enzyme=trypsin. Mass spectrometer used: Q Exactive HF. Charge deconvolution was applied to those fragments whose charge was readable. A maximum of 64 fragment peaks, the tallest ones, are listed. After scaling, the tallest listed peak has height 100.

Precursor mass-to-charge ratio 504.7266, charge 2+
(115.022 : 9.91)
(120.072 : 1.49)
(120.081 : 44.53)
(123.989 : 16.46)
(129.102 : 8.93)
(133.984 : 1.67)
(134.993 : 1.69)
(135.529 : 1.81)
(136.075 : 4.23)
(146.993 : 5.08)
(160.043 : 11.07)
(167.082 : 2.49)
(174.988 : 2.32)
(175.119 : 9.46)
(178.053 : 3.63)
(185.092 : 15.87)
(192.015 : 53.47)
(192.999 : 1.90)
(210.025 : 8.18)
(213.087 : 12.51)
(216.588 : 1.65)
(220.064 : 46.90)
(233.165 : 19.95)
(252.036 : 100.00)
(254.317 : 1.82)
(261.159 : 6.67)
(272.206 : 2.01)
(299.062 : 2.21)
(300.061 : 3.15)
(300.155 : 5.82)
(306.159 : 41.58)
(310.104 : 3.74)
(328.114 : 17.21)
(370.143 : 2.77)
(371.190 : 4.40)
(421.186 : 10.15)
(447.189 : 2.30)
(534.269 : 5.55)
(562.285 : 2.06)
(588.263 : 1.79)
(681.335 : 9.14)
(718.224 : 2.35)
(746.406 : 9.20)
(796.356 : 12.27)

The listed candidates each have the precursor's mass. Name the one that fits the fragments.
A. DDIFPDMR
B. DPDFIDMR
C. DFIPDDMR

Option B. For the b and y ions, the match counts are 4 for A, 9 for B and 4 for C.

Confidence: very strong, 99%
Peaks accounted for:
120.08: imm F
175.12: y1
185.09: a2
213.09: b2
306.16: y2
310.10: b3-H2O
328.11: b3
421.19: y3
534.27: y4
588.26: b5
681.34: y5
796.36: y6